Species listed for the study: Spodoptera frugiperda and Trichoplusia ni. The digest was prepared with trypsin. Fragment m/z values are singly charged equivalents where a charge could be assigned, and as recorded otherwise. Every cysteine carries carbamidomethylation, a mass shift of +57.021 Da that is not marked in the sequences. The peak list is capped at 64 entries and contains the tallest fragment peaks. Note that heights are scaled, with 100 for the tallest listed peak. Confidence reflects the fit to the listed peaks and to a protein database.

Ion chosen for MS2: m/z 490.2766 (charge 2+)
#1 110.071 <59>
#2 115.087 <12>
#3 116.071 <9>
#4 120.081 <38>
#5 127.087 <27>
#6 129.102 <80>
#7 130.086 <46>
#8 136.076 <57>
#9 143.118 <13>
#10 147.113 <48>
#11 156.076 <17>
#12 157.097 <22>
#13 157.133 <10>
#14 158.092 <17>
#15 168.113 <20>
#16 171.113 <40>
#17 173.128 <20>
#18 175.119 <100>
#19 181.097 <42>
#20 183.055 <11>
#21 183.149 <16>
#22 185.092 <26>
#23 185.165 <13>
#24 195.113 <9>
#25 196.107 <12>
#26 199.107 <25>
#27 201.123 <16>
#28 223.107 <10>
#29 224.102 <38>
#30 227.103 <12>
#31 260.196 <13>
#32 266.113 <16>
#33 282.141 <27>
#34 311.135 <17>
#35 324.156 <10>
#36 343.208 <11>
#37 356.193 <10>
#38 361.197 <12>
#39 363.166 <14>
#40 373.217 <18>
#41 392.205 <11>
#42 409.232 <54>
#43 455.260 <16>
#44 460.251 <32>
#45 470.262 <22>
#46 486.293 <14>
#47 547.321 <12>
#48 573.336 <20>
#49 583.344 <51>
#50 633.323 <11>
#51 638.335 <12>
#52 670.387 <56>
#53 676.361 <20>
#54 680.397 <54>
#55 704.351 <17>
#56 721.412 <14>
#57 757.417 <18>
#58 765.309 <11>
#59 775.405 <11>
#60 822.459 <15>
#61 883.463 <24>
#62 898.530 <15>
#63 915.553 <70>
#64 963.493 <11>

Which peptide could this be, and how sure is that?
  PTTPPPELK 0.99

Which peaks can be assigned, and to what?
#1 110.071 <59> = unknown
#2 115.087 <12> = unknown
#3 116.071 <9> = unknown
#4 120.081 <38> = unknown
#5 127.087 <27> = unknown
#6 129.102 <80> = y_1-H2O
#7 130.086 <46> = y_1-NH3
#8 136.076 <57> = unknown
#9 143.118 <13> = unknown
#10 147.113 <48> = y_1
#11 156.076 <17> = unknown
#12 157.097 <22> = unknown
#13 157.133 <10> = unknown
#14 158.092 <17> = unknown
#15 168.113 <20> = unknown
#16 171.113 <40> = a_2
#17 173.128 <20> = unknown
#18 175.119 <100> = unknown
#19 181.097 <42> = b_2-H2O
#20 183.055 <11> = unknown
#21 183.149 <16> = unknown
#22 185.092 <26> = unknown
#23 185.165 <13> = unknown
#24 195.113 <9> = unknown
#25 196.107 <12> = unknown
#26 199.107 <25> = b_2
#27 201.123 <16> = unknown
#28 223.107 <10> = unknown
#29 224.102 <38> = unknown
#30 227.103 <12> = unknown
#31 260.196 <13> = y_2
#32 266.113 <16> = unknown
#33 282.141 <27> = b_3-H2O
#34 311.135 <17> = unknown
#35 324.156 <10> = internal PPE
#36 343.208 <11> = unknown
#37 356.193 <10> = unknown
#38 361.197 <12> = unknown
#39 363.166 <14> = unknown
#40 373.217 <18> = unknown
#41 392.205 <11> = unknown
#42 409.232 <54> = unknown
#43 455.260 <16> = unknown
#44 460.251 <32> = unknown
#45 470.262 <22> = unknown
#46 486.293 <14> = y_4
#47 547.321 <12> = unknown
#48 573.336 <20> = unknown
#49 583.344 <51> = y_5
#50 633.323 <11> = unknown
#51 638.335 <12> = unknown
#52 670.387 <56> = unknown
#53 676.361 <20> = unknown
#54 680.397 <54> = y_6
#55 704.351 <17> = unknown
#56 721.412 <14> = unknown
#57 757.417 <18> = unknown
#58 765.309 <11> = unknown
#59 775.405 <11> = unknown
#60 822.459 <15> = unknown
#61 883.463 <24> = unknown
#62 898.530 <15> = unknown
#63 915.553 <70> = unknown
#64 963.493 <11> = unknown